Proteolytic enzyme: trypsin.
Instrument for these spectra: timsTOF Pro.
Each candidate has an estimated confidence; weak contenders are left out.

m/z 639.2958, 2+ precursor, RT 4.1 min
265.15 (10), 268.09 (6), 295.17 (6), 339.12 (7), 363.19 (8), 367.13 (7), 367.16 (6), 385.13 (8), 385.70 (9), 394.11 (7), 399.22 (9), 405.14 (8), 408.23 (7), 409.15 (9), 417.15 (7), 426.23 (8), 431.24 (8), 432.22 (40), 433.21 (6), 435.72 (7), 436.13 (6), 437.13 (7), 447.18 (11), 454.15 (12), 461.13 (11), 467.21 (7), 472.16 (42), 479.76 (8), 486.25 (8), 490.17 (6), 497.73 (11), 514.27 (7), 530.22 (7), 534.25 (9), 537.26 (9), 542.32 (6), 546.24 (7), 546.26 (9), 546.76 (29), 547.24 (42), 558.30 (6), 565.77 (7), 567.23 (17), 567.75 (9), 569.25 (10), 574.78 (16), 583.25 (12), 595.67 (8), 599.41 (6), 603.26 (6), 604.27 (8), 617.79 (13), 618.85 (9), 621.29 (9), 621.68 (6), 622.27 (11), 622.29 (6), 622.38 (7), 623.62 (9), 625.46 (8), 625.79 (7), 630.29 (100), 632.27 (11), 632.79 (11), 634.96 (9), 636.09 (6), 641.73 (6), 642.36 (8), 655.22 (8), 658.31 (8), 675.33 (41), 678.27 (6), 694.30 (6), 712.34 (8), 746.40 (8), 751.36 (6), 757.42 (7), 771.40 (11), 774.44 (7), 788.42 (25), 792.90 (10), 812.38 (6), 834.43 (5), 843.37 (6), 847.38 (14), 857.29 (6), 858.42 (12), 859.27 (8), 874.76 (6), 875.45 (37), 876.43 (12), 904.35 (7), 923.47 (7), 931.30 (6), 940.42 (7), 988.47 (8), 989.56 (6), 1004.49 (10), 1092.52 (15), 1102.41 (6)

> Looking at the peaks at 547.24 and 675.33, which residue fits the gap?
The gap equals 128.09 and corresponds to lysine (K), which has a residue mass of 128.09.

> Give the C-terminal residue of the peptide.
Arginine, symbol R.

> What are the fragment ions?
385.13 b4-H2O, 432.22 y3, 472.16 b5-H2O, 490.17 b5, 530.22 y4-NH3, 537.26 y9-H2O 2+, 546.26 y9 2+, 547.24 y4, 565.77 y10-H2O 2+, 574.78 y10 2+, 603.26 b6, 630.29 prec-H2O 2+, 658.31 y5-NH3, 675.33 y5, 771.40 y6-NH3, 788.42 y6, 858.42 y7-NH3, 875.45 y7, 1004.49 y8

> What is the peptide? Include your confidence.
EGSESIKDQER (99%)

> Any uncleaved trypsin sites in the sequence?
1: after K7.

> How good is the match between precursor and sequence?
That is an error of -9.8 ppm, since the calculated m/z is 639.3020.